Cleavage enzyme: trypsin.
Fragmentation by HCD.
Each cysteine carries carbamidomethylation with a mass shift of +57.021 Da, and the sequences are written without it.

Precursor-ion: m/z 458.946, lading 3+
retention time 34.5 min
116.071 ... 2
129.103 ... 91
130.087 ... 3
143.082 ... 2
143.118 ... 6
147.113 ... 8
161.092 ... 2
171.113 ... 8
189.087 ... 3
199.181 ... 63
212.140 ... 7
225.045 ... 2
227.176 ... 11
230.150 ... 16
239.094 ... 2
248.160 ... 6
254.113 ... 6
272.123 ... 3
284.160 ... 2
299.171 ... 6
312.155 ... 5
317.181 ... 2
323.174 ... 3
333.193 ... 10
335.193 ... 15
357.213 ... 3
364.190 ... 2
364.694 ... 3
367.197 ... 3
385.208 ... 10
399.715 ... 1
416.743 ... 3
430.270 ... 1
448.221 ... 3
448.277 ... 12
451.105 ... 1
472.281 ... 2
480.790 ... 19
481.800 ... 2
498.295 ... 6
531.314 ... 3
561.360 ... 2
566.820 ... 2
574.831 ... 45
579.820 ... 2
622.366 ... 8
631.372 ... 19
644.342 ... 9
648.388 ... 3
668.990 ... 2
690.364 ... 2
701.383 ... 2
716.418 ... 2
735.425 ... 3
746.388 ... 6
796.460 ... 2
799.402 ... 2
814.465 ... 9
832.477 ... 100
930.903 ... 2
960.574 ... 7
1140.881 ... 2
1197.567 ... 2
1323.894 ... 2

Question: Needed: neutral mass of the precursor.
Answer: The m/z less the proton mass (1.00728), all multiplied by 3, is 1373.816 Da.

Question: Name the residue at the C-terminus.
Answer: The residue is lysine (K).

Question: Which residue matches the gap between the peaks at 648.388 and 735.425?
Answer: The residue matching the gap of 87.037 is serine (S), residue mass 87.032.

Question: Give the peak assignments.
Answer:
  147.113 y(1) +K
  248.160 y(2) +T
  335.193 y(3) +S
  448.277 y(4) +I
  561.360 y(5) +I
  648.388 y(6) +S
  735.425 y(7) +S
  832.477 y(8) +P
  416.743 y(8)++
  960.574 y(9) +K
  480.790 y(9)++
  531.314 y(10)++ +T
  574.831 y(11)++ +S
  631.372 y(12)++ +L
  227.176 b(2) +LL
  814.465 b(8)
  129.103 y(1)-H2O
  130.087 y(1)-NH3
  230.150 y(2)-H2O
  116.071 y(2)-NH3++
  317.181 y(3)-H2O
  430.270 y(4)-H2O
  472.281 y(9)-NH3++
  622.366 y(12)-H2O++
  796.460 b(8)-H2O
  199.181 a(2)
  161.092 int ST-CO
  189.087 int ST
  254.113 int PSS-H2O
  272.123 int PSS
  385.208 int PSSI
  498.295 int PSSII

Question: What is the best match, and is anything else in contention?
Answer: {"LLSTKPSSIISTK": "99%"}

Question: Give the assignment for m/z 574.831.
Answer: The identity of the m/z 574.831 peak is y(11)++: the last 11 residues (STKPSSIISTK), charge 2+.

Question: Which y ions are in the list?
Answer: y1, y2, y3, y4, y5, y6, y7, y8, y9, y10, y11 and y12.

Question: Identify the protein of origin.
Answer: Holliday junction recognition protein (HJURP, Q8NCD3), residues 274 to 286.

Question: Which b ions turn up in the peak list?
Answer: b2 and b8.